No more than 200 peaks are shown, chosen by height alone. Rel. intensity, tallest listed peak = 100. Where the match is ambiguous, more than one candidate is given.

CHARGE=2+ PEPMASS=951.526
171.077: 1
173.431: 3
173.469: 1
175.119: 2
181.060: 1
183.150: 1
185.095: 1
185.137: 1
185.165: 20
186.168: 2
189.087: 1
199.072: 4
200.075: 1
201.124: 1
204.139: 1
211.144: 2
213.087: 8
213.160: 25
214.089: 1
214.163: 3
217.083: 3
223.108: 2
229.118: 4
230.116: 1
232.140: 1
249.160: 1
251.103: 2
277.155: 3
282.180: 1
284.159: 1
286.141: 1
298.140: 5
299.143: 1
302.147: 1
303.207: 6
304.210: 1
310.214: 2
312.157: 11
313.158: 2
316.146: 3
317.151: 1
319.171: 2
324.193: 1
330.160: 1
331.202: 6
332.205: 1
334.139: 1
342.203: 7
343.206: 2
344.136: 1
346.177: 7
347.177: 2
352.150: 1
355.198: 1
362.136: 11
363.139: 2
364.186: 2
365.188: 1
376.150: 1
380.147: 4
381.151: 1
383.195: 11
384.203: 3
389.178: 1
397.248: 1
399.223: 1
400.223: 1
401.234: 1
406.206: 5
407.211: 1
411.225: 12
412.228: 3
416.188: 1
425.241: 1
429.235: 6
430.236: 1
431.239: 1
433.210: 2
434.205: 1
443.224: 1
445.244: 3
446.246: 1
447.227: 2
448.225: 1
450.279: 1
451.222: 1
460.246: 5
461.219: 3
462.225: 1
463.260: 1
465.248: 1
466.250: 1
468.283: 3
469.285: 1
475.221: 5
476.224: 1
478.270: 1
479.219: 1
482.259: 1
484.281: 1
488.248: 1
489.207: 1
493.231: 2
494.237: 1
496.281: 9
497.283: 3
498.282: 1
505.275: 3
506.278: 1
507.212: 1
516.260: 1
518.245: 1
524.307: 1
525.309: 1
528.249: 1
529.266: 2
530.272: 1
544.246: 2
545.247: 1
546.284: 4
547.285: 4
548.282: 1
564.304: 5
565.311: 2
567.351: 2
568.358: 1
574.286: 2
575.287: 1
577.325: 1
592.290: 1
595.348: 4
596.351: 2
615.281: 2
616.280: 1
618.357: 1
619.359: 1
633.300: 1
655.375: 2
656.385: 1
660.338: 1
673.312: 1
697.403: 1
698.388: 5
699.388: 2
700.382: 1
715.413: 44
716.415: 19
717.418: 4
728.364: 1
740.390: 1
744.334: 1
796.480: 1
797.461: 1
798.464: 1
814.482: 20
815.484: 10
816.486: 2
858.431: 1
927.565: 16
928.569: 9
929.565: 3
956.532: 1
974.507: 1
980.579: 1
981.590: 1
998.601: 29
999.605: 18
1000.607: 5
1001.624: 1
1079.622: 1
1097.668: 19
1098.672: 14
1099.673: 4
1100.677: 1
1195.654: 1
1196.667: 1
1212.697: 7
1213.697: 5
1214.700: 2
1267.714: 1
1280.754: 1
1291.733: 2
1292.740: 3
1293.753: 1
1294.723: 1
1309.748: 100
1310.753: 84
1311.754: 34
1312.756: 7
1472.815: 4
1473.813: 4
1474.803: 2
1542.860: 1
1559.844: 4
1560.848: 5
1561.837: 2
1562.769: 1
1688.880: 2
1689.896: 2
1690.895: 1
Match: LVESYPDVAIVPIVSSGR with an M+1 precursor
Assignment confidence: 90%
Modifications: none
Elemental formula: C86H141N21O27
Explained intensity: 84%
Bond coverage: 16 of 17
Neutral mass: 1901.037 Da (M+1 peak)
Peak assignments: 175.119 -> y1, 183.150 -> internal PI-CO, 185.165 -> a2, 186.168 -> a2 isotope, 189.087 -> internal ES-CO, 199.072 -> internal ES-H2O, 200.075 -> internal ES-H2O isotope, 201.124 -> internal VE-CO, 211.144 -> internal PI, 213.087 -> internal PD, 213.160 -> b2, 214.089 -> internal PD isotope, 214.163 -> b2 isotope, 217.083 -> internal ES, 223.108 -> internal SY-CO, 229.118 -> internal VE, 232.140 -> y2, 251.103 -> internal SY, 286.141 -> internal DVA, 302.147 -> y3-NH3, 310.214 -> internal IVP, 312.157 -> internal PDV, 313.158 -> internal PDV isotope, 319.171 -> y3, 324.193 -> b3-H2O, 342.203 -> b3, 343.206 -> b3 isotope, 362.136 -> internal ESY-H2O, 363.139 -> internal ESY-H2O isotope, 376.150 -> internal YPD, 380.147 -> internal ESY, 381.151 -> internal ESY isotope, 383.195 -> internal PDVA, 389.178 -> y4-NH3, 397.248 -> internal PIVS, 399.223 -> internal DVAI, 406.206 -> y4, 407.211 -> y4 isotope, 411.225 -> b4-H2O, 412.228 -> b4-H2O isotope, 429.235 -> b4, 430.236 -> b4 isotope, 431.239 -> b4 2nd isotope, 475.221 -> internal YPDV, 476.224 -> internal YPDV isotope, 488.248 -> y5-NH3, 496.281 -> internal PDVAI, 497.283 -> internal PDVAI isotope, 498.282 -> internal PDVAI 2nd isotope, 505.275 -> y5, 506.278 -> y5 isotope, 574.286 -> b5-H2O, 575.287 -> b5-H2O isotope, 595.348 -> internal PDVAIV, 596.351 -> internal PDVAIV isotope, 618.357 -> y6, 619.359 -> y6 isotope, 655.375 -> y13 2+, 697.403 -> y7-H2O, 698.388 -> y7-NH3, 699.388 -> y7-NH3 isotope, 715.413 -> y7, 716.415 -> y7 isotope, 717.418 -> y7 2nd isotope, 797.461 -> y8-NH3, 798.464 -> y8-NH3 isotope, 814.482 -> y8, 815.484 -> y8 isotope, 816.486 -> y8 2nd isotope, 927.565 -> y9, 928.569 -> y9 isotope, 929.565 -> y9 2nd isotope, 980.579 -> y10-H2O, 981.590 -> y10-H2O isotope, 998.601 -> y10, 999.605 -> y10 isotope, 1000.607 -> y10 2nd isotope, 1097.668 -> y11, 1098.672 -> y11 isotope, 1099.673 -> y11 2nd isotope, 1100.677 -> y11 3rd isotope, 1212.697 -> y12, 1213.697 -> y12 isotope, 1214.700 -> y12 2nd isotope, 1291.733 -> y13-H2O, 1292.740 -> y13-H2O isotope, 1293.753 -> y13-H2O 2nd isotope, 1309.748 -> y13, 1310.753 -> y13 isotope, 1311.754 -> y13 2nd isotope, 1312.756 -> y13 3rd isotope, 1472.815 -> y14, 1473.813 -> y14 isotope, 1474.803 -> y14 2nd isotope, 1559.844 -> y15, 1560.848 -> y15 isotope, 1561.837 -> y15 2nd isotope, 1688.880 -> y16, 1689.896 -> y16 isotope, 1690.895 -> y16 2nd isotope

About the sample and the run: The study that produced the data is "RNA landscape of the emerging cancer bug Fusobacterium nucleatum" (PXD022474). Sample source (organism): Fusobacterium nucleatum subsp. nucleatum ATCC 23726. Conditions of this sample: strain: ATCC 23726. Digestion was done with trypsin. For these measurements the instrument was Orbitrap Fusion and fragmentation was done by HCD.